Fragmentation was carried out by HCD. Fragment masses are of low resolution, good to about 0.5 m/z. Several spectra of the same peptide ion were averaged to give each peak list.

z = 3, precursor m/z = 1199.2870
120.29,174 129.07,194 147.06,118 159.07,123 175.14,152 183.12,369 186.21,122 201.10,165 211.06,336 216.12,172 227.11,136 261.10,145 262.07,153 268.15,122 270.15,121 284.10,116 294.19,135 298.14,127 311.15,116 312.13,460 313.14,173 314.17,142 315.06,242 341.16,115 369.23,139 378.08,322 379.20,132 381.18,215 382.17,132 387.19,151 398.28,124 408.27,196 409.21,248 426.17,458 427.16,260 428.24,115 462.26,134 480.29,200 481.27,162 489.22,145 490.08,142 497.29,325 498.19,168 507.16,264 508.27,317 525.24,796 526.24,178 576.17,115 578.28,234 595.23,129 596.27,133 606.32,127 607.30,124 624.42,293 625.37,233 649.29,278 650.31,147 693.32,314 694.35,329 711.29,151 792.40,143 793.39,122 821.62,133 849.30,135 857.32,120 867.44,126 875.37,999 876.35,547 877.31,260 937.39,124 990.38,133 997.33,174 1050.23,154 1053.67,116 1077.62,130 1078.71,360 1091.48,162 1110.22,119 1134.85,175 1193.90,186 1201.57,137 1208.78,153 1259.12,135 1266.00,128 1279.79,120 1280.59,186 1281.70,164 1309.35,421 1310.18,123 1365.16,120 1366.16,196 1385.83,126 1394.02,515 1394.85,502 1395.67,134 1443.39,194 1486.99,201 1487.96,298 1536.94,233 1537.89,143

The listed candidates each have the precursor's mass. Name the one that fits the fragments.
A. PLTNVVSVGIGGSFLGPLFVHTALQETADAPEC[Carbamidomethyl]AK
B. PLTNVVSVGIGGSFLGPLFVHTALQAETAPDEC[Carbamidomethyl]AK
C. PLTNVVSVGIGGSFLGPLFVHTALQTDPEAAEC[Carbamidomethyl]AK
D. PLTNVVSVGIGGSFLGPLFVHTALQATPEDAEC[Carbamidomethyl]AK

Option C. A count of matched b and y ions gives 20 for A, 21 for B, 23 for C and 21 for D.

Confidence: 98%
Fragment ions: 147.06 is y(1), 378.08 is y(3), 507.16 is y(4), 578.28 is y(5), 649.29 is y(6), 875.37 is y(8), 990.38 is y(9), 1091.48 is y(10), 1134.85 is y(21)++, 1280.59 is y(24)++, 1365.16 is y(26)++, 1394.02 is y(27)++, 1443.39 is y(28)++, 1486.99 is y(29)++, 211.06 is b(2), 312.13 is b(3), 426.17 is b(4), 525.24 is b(5), 711.29 is b(7), 867.44 is b(9), 129.07 is y(1)-H2O, 201.10 is y(2)-NH3, 857.32 is y(8)-H2O, 606.32 is b(6)-H2O, 693.32 is b(7)-H2O, 694.35 is b(7)-NH3, 792.40 is b(8)-H2O, 183.12 is a(2), 284.10 is a(3), 497.29 is a(5), 596.27 is a(6), 526.24 is b(5) isotope, 650.31 is y(6) isotope, 876.35 is y(8) isotope